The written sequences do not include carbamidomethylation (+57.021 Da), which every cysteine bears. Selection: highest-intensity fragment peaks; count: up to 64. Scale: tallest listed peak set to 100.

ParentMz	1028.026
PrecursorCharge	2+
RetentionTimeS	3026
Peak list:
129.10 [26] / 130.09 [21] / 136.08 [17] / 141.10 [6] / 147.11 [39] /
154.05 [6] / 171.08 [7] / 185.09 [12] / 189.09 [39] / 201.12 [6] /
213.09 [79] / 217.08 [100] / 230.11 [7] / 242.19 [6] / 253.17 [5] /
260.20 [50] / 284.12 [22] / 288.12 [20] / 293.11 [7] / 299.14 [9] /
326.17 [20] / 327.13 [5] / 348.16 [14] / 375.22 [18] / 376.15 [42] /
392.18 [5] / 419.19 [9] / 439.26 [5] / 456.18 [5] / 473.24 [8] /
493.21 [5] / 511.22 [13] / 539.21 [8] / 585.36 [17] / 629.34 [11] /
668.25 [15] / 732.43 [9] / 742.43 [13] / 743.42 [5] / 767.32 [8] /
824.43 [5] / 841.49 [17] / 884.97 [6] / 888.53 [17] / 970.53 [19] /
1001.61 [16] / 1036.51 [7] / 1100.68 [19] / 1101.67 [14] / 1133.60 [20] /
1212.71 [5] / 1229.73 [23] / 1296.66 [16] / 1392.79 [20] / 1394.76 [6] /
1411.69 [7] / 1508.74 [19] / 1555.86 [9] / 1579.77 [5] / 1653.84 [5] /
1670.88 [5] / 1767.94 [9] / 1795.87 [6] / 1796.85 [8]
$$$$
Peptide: SEAPDYYEVIRFPIDLK
Match probability: 99%
Close rivals: -
Modifications: none
Formula: C96H143N21O29
Explained intensity: 74%
Bonds covered: 14 of 16
Precursor neutral mass: 2054.037 Da
Matched peaks: [(129.10, "y1-H2O"), (130.09, "y1-NH3"), (136.08, "imm(Y)"), (147.11, "y1"), (185.09, "internal-PD-CO"), (189.09, "a2"), (213.09, "internal-PD"), (217.08, "b2"), (242.19, "y2-H2O"), (260.20, "y2"), (284.12, "internal-APD"), (288.12, "b3"), (293.11, "internal-YE"), (299.14, "internal-YY-CO"), (326.17, "internal-PID"), (327.13, "internal-YY"), (375.22, "y3"), (376.15, "internal-PDY"), (392.18, "internal-YEV"), (439.26, "internal-PIDL"), (456.18, "internal-YYE"), (473.24, "internal-FPID"), (539.21, "internal-PDYY"), (585.36, "y5"), (668.25, "internal-PDYYE"), (732.43, "y6"), (767.32, "internal-PDYYEV"), (888.53, "y7"), (1001.61, "y8"), (1100.68, "y9"), (1212.71, "y10-NH3"), (1229.73, "y10"), (1392.79, "y11"), (1555.86, "y12"), (1653.84, "y13-NH3"), (1670.88, "y13"), (1767.94, "y14"), (1795.87, "b15")]

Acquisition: Sample details: run type: standard. Note that fragmentation was by HCD. Sample: chemically synthesised peptides.